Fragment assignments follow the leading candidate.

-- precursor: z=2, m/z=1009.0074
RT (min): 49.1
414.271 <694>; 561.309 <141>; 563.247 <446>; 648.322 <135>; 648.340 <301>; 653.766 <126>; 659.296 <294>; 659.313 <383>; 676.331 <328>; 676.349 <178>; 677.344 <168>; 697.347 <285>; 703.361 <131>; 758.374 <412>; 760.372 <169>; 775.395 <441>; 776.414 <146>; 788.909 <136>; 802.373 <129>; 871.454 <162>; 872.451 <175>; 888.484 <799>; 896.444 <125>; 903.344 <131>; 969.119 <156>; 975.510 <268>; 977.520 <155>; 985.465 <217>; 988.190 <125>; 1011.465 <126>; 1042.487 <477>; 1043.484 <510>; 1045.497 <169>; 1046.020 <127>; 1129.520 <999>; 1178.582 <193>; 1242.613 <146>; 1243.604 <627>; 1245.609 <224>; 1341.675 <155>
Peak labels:
  414.271 y4+
  985.465 y9+
  1042.487 y10+ +G
  1129.520 y11+ +S
  1242.613 y12+ +L
  1341.675 y13+ +V
  563.247 b5+
  676.331 b6+ +I
  775.395 b7+ +V
  888.484 b8+ +L
  975.510 b9+ +S
  758.374 b7-NH3+
  871.454 b8-NH3+
  648.340 a6+
  872.451 b8-NH3+ M+1
  1043.484 y10+ M+1
Best hit: DLYGNIVLSGGSTM[Dioxidation]YPGLK, probability 0.35 or another sequence or form, probability 0.65

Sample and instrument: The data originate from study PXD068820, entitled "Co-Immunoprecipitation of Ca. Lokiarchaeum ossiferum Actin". The sample was obtained from Candidatus Lokiarchaeum ossiferum. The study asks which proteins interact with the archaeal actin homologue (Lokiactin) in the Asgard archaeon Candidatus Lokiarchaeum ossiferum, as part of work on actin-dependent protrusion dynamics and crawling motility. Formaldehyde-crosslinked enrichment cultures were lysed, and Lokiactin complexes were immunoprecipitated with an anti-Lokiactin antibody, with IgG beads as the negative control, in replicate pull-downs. The sample: material: formaldehyde-crosslinked cell lysate; treatment: anti-Lokiactin antibody pull-down; extract: immunoprecipitation, on-bead digest. Cleavage enzyme: trypsin. Acquired on timsTOF HT.